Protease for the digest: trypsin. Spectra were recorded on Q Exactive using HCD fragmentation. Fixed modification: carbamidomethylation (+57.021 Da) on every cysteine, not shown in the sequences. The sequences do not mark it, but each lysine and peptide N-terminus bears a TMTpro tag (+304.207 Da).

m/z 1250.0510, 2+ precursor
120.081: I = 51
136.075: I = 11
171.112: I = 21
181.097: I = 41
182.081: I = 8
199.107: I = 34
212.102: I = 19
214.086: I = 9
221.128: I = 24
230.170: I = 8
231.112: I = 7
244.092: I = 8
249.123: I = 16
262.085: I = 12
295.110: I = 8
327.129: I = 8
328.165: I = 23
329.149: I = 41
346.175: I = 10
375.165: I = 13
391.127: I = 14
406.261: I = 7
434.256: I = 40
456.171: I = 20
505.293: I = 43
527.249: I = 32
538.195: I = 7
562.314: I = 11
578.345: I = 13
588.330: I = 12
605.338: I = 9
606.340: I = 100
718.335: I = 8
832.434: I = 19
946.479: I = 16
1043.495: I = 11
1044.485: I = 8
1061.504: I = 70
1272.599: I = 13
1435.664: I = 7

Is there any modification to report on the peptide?
Modified: yes (oxidation on M12).

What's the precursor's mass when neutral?
The calculation (m/z − 1.00728) × 2 returns 2498.087 Da.

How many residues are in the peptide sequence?
Residue count: 18.

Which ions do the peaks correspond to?
  182.08 y1 +Y
  329.15 y2 +F
  527.25 y4 +PT
  434.26 b1 +E
  505.29 b2 +A
  606.34 b3 +T
  832.43 b5 +PE
  946.48 b6 +N
  1061.50 b7 +D
  1272.60 b9 +PN
  1435.66 b10 +Y
  588.33 b3-H2O
  1043.50 b7-H2O
  1044.49 b7-NH3
  406.26 a1
  578.35 a3
  171.11 int. TP-CO
  181.10 int. TP-H2O
  199.11 int. TP
  212.10 int. PN
  221.13 int. TF-CO
  231.11 int. TF-H2O
  244.09 int. EN
  249.12 int. TF
  262.09 int. M[Oxidation]N
  295.11 int. FM[Oxidation]
  327.13 int. NDP
  328.17 int. PTF-H2O
  346.18 int. PTF
  375.17 int. PNY
  391.13 int. M[Oxidation]NE
  456.17 int. PEND
  538.20 int. FM[Oxidation]NE
  120.08 imm(F)
  136.08 imm(Y)

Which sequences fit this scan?
EATPENDPNYFM[Oxidation]NEPTFY, probability 99%

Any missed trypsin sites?
The peptide contains none.

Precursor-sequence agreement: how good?
-1.4 ppm, based on a calculated m/z of 1250.0527.

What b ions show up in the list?
b1, b2, b3, b5, b6, b7, b9 and b10.

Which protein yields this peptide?
Polyadenylate-binding protein-interacting protein 1 (PAIP1, Q9H074), residues 388 to 405.